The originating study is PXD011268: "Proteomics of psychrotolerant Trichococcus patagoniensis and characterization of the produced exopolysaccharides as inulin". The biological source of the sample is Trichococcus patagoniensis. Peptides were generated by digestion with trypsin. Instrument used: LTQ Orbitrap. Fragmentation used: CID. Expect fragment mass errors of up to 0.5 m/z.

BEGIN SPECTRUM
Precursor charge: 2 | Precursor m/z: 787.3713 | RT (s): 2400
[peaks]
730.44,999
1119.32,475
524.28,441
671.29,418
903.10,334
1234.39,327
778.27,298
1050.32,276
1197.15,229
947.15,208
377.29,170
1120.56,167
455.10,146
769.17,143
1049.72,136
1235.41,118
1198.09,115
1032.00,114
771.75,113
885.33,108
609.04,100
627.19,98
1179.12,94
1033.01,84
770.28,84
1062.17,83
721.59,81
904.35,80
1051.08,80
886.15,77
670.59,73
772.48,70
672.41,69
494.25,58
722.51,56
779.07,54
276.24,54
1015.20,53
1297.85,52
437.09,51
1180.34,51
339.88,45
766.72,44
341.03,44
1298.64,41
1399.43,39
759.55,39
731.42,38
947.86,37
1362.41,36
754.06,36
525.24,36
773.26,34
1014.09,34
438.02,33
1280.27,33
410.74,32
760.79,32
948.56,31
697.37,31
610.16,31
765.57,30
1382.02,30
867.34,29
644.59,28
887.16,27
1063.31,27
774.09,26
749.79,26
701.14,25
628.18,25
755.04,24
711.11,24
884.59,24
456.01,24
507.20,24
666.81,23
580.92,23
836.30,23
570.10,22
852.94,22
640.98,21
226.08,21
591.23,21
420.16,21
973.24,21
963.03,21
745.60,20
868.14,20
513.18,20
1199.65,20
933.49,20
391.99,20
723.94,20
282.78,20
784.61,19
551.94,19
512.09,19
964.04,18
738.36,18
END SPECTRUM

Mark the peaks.
730.44 is y(12)(2+), 1119.32 is y(9), 524.28 is y(4), 671.29 is y(5), 903.10 is b(9), 1234.39 is y(10), 778.27 is precursor-H2O(2+), 1050.32 is b(10), 947.15 is y(7), 377.29 is y(3), 455.10 is b(5), 1235.41 is y(10) iso1, 885.33 is b(9)-H2O, 609.04 is b(7)-H2O, 627.19 is b(7), 1062.17 is y(8), 672.41 is y(5) iso1, 276.24 is y(2), 437.09 is b(5)-H2O, 1399.43 is b(13), 1362.41 is y(11), 525.24 is y(4) iso1, 1063.31 is y(8) iso1, 628.18 is b(7) iso1, 456.01 is b(5) iso1, 507.20 is y(4)-NH3, 512.09 is b(6)

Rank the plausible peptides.
- GGPQDGDYLFFTTR (prob. 0.99)

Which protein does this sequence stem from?
DNA gyrase subunit A (gyrA, A0A2T5IIJ2), residues 610 to 623.

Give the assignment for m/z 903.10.
mz=903.10; ion=b(9); description=the first 9 residues (GGPQDGDYL), charge 1+

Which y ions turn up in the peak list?
y2, y3, y4, y5, y7, y8, y9, y10, y11 and y12.